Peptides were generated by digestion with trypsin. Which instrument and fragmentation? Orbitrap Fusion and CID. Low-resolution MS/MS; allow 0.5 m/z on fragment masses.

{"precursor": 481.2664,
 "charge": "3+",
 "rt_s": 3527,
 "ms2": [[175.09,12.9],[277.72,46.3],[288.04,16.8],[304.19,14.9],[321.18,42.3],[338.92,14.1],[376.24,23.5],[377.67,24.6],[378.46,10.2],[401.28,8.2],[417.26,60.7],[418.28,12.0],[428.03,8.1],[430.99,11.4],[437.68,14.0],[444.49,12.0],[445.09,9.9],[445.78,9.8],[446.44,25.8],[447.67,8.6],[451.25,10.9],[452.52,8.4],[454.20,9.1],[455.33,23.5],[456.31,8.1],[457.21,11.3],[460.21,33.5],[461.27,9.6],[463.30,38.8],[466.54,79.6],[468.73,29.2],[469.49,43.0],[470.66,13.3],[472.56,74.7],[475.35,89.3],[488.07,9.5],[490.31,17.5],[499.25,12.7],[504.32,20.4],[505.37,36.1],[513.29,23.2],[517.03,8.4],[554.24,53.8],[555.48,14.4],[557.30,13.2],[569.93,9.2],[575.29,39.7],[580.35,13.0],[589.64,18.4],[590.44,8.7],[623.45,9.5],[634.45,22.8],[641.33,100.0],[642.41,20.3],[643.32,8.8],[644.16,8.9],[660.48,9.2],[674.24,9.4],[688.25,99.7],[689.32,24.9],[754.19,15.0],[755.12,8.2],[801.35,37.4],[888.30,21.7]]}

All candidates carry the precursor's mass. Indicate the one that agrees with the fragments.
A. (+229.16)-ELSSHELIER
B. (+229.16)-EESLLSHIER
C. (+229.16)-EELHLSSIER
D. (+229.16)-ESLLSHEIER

B fits best.

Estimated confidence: 99%
Peak annotations: y1 (175.09), y4++ (277.72), y2 (304.19), y5++ (321.18), y6++ (377.67), b5++ (401.28), y3 (417.26), y3 13C (418.28), a2 (460.21), parent-H2O+++ (475.35), b2 (488.07), b7++ (513.29), y4 (554.24), b3-H2O (557.30), b8++ (569.93), b3 (575.29), b9++ (634.45), y5 (641.33), y5 13C (642.41), b4 (688.25), b4 13C (689.32), y6 (754.19), y6 13C (755.12), b5 (801.35), b6 (888.30)